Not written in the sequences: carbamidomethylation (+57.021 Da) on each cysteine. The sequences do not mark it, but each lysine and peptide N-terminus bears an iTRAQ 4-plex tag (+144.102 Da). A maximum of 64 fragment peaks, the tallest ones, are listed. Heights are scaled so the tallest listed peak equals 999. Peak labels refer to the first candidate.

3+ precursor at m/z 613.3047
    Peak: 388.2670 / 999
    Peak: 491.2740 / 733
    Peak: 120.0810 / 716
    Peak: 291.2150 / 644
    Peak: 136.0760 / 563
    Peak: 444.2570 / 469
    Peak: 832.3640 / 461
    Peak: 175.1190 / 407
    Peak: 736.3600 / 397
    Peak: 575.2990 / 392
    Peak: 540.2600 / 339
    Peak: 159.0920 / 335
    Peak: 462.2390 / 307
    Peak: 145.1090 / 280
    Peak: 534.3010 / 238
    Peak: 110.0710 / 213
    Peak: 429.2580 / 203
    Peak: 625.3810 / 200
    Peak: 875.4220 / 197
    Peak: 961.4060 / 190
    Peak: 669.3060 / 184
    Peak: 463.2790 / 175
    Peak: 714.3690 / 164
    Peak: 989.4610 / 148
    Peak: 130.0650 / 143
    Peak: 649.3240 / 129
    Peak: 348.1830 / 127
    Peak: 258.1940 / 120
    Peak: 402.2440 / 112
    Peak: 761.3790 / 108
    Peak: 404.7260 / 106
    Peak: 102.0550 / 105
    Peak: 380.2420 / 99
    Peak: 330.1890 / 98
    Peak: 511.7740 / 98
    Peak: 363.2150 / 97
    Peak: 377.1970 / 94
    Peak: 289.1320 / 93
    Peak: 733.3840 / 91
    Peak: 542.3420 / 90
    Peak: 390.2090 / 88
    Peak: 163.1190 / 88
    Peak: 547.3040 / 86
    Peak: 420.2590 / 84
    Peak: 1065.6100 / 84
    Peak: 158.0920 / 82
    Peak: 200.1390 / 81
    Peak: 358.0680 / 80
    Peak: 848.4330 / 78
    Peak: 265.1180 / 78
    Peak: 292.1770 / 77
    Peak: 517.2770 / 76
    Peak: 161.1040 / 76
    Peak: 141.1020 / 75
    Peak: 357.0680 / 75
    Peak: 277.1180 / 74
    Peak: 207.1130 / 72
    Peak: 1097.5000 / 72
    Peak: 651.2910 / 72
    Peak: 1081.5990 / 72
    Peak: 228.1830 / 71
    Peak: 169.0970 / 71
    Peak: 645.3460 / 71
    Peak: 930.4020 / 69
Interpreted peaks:
mz,ion
291.2150,y1 +K
420.2590,y2 +E
534.3010,y3 +N
649.3240,y4 +D
736.3600,y5 +S
258.1940,b1 +L
444.2570,b3 +GE
575.2990,b4 +M
761.3790,b5 +W
875.4220,b6 +N
989.4610,b7 +N
402.2440,y2-H2O
517.2770,y3-NH3
547.3040,a4
733.3840,a5
102.0550,immonium E
159.0920,immonium W
145.1090,whole tag
First choice: LGEMWNNLSDNEK 99%
Modifications: only the fixed ones | Cleavages seen: 11 of 12 | From protein: High mobility group protein B3 (Hmgb3, O54879) | Observed mass: 1836.892 Da | Order taken from the database: G2-E3

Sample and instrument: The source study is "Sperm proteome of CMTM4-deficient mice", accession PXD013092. Taxonomy: Mus musculus. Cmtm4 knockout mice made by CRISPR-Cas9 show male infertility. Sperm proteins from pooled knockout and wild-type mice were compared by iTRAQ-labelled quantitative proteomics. Experimental condition: material: sperm; itraq mix: Cmtm4 knockout and wild type. Enzyme: trypsin. Spectrometer: Q Exactive.